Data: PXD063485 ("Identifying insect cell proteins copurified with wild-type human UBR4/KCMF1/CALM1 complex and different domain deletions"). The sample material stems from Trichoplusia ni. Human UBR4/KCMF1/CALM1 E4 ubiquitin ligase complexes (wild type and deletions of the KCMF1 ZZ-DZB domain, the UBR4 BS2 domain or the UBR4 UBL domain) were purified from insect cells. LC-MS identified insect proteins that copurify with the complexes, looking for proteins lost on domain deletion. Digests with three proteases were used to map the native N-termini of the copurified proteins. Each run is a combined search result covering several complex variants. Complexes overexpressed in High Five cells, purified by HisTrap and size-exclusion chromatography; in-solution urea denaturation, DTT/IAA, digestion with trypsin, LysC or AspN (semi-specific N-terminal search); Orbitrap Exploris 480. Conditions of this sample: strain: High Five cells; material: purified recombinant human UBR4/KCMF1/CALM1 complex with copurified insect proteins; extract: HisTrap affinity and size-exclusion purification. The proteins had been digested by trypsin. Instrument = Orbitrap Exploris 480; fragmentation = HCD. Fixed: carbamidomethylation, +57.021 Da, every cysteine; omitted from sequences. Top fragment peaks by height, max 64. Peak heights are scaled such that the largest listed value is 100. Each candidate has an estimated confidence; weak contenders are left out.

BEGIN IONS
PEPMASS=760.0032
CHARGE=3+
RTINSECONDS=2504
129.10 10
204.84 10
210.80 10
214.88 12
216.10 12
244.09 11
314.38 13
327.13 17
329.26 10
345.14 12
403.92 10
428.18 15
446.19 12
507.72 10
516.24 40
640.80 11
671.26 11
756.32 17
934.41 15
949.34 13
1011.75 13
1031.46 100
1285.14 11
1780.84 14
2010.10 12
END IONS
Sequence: DTQTNETTENIPENDSNVEK - toss-up
Neutral mass: 2276.988 Da
Assigned peaks:
129.10,y1-H2O
216.10,internal TN
244.09,internal NE
327.13,b3-H2O
345.14,b3
428.18,b4-H2O
446.19,b4
507.72,y9-NH3(2+)
516.24,y9(2+)
671.26,b6-H2O
934.41,y8
1031.46,y9